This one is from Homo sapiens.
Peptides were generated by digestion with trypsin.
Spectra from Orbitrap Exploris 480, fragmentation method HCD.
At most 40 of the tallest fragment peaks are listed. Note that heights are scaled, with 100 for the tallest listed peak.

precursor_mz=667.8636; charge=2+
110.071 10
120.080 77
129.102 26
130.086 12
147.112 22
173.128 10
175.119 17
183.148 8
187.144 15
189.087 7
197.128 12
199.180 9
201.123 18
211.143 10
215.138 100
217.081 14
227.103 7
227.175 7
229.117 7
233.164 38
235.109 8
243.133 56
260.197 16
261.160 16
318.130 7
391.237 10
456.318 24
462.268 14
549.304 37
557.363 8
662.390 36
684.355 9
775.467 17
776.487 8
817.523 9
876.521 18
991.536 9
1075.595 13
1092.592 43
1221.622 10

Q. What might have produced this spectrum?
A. LETDTLLSAMLK
How sure: firm, 99%

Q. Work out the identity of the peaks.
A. 129.102 [y1-H2O+], 130.086 [y1-NH3+], 147.112 [y1+], 173.128 [internal LS-CO], 189.087 [internal TD-CO], 199.180 [internal LL-CO], 201.123 [internal LS], 215.138 [a2+], 217.081 [internal TD], 227.175 [internal LL], 243.133 [b2+], 260.197 [y2+], 318.130 [internal TDT], 391.237 [y3+], 462.268 [y4+], 549.304 [y5+], 662.390 [y6+], 775.467 [y7+], 876.521 [y8+], 991.536 [y9+], 1092.592 [y10+], 1221.622 [y11+]